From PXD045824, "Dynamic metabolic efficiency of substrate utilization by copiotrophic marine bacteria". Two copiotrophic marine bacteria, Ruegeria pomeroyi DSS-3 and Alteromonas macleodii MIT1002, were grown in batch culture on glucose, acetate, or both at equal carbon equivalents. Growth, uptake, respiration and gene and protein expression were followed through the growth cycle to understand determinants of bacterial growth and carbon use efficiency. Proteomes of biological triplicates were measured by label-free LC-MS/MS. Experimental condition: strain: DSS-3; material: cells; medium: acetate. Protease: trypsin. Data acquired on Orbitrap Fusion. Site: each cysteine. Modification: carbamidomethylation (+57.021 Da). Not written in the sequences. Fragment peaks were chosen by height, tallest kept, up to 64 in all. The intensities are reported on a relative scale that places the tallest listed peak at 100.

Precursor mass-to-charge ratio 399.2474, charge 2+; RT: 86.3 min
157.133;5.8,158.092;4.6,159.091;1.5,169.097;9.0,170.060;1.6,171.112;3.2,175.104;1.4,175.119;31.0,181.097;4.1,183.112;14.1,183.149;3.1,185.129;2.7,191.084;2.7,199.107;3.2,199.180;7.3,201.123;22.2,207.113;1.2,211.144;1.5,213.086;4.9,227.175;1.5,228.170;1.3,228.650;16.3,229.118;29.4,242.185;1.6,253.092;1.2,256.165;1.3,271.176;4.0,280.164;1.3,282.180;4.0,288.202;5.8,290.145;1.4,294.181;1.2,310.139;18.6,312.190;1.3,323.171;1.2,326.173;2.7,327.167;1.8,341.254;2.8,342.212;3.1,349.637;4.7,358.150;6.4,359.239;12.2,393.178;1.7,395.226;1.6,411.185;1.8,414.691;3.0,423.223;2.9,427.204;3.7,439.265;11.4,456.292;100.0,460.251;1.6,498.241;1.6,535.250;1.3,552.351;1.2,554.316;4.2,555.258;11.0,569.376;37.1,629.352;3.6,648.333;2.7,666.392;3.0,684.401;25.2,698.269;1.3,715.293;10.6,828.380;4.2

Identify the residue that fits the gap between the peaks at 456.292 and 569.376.
The gap comes to 113.084. The residue that fits is leucine or isoleucine (L/I), residue mass 113.084.

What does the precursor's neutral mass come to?
The value is 796.480 Da, the product of (m/z − 1.00728) and 2.

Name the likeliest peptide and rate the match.
LDLPALR
ID confidence: confident

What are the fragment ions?
int. AL-CO 157.133 | y1-NH3 158.092 | int. PA 169.097 | y1 175.119 | int. LP-CO 183.149 | int. AL 185.129 | a2 201.123 | int. LP 211.144 | y4^2+ 228.650 | b2 229.118 | y2-NH3 271.176 | int. LPA 282.180 | y2 288.202 | int. DLP 326.173 | y3-NH3 342.212 | y3 359.239 | y4-NH3 439.265 | y4 456.292 | y5-NH3 552.351 | y5 569.376 | y6-H2O 666.392 | y6 684.401

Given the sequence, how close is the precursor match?
The theoretical value, m/z 399.2476, yields a relative error of -0.6 ppm.